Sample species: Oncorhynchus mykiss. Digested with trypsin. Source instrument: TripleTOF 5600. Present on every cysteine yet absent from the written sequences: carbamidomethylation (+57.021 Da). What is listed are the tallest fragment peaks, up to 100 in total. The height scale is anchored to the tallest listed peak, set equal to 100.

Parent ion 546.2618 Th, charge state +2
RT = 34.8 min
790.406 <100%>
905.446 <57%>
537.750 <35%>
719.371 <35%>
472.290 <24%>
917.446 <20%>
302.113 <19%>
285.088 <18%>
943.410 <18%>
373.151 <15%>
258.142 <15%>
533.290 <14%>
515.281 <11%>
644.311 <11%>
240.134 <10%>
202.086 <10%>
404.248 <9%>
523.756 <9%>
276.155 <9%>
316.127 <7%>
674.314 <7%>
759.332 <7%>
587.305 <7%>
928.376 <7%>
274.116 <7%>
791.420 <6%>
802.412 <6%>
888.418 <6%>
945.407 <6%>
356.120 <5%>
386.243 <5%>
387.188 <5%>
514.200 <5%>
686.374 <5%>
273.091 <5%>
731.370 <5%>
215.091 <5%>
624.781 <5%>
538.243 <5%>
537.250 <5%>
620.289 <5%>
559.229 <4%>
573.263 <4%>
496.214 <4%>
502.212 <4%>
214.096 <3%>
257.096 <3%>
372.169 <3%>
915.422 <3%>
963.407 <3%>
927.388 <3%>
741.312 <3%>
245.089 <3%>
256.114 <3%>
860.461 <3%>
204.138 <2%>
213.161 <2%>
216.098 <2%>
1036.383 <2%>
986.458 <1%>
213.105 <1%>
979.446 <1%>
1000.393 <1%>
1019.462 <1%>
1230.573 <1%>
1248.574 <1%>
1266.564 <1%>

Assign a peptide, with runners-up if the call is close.
WDAWEKEK
Probability correct: 0.99
Alternatives: -

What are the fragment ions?
276.155: y2 +EK | 404.248: y3 +K | 533.290: y4 +E | 719.371: y5 +W | 790.406: y6 +A | 302.113: b2 +WD | 373.151: b3 +A | 559.229: b4 +W | 945.407: b7 +EKE | 258.142: y2-H2O | 386.243: y3-H2O | 515.281: y4-H2O | 928.376: b7-NH3 | 274.116: a2 | 537.250: prec-H2O^2 | 537.750: prec-NH3^2 | 316.127: internal WE | 387.188: internal EKE | 573.263: internal WEKE

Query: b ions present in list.
b2, b3, b4 and b7.

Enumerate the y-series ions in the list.
y2, y3, y4, y5 and y6.

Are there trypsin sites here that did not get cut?
1; cleavage was missed after K6.